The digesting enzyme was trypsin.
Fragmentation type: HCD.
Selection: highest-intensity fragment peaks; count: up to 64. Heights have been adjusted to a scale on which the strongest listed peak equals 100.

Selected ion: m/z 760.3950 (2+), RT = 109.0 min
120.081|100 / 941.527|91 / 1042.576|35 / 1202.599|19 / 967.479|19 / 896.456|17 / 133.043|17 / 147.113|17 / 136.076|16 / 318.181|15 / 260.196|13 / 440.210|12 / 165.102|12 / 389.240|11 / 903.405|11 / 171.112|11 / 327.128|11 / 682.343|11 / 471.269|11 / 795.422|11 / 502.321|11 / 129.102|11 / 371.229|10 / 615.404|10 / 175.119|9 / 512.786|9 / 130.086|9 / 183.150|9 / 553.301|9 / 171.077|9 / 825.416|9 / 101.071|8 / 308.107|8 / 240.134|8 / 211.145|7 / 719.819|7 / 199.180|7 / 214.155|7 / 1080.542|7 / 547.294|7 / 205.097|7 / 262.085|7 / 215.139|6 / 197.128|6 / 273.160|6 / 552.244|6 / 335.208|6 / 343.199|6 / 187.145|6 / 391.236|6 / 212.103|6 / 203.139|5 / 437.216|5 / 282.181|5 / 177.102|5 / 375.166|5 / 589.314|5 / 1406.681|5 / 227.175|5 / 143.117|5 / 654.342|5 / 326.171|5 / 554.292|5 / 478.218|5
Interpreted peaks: 147.113 y1 +K | 260.196 y2 +L | 389.240 y3 +E | 502.321 y4 +I | 615.404 y5 +I | 941.527 y8 +PND | 471.269 y8 2+ | 1042.576 y9 +T | 1202.599 y10 +C[+57.0215] | 1406.681 y12 +GF | 171.112 b2 +LG | 318.181 b3 +F | 129.102 y1-H2O | 130.086 y1-NH3 | 371.229 y3-H2O | 512.786 y9-H2O 2+ | 143.117 a2 | 177.102 GF-CO internal | 199.180 II-CO internal | 205.097 GF internal | 212.103 PN internal | 227.175 II internal | 262.085 C[+57.0215]T internal | 308.107 FC[+57.0215] internal | 327.128 PND internal | 440.210 PNDI internal | 682.343 PNDIIE internal | 120.081 F immonium | 133.043 C(cam) immonium
Putative peptide: LGFC[+57.0215]TPNDIIELK (very strong)
Modified residues: carbamidomethylation on C4
Formula: C68H110N16O21S
Calculated mass: 1518.7752 Da
Error: +0.2 ppm
Share of listed intensity explained: 64%
Bonds covered: 10 of 12
Observed mass: 1518.775 Da
Order taken from the database: P6-D8